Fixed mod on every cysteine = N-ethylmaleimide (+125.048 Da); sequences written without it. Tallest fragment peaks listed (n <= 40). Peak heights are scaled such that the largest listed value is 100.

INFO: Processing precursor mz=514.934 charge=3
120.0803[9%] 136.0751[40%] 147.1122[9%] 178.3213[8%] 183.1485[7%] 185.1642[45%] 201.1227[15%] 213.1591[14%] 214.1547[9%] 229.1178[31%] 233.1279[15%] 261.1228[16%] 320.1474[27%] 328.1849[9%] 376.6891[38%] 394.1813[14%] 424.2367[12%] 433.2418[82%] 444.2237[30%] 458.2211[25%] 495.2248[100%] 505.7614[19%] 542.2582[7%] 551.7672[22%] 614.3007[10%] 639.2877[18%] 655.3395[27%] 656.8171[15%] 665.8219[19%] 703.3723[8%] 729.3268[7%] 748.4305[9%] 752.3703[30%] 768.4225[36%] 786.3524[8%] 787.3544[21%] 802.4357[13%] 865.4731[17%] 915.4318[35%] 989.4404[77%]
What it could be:
* IVEVIPYN[+0.9840]HNTSR | 80%
Observed mass: 1541.780 Da
Marked peaks: y5 614.30, y6 729.33, y8 989.44, y8²⁺ 495.22, y9²⁺ 551.77, y11²⁺ 665.82, b2 213.16, y11-H2O²⁺ 656.82, a2 185.16, internal VEV 328.18, imm Y 136.08

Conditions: Species in the dataset: Yarrowia lipolytica and Rhodotorula toruloides. Experimental condition: strain: IFO0880; material: cells; method: label-free data-dependent acquisition, Orbitrap Fusion Lumos. The sample was digested using trypsin. These are HCD spectra.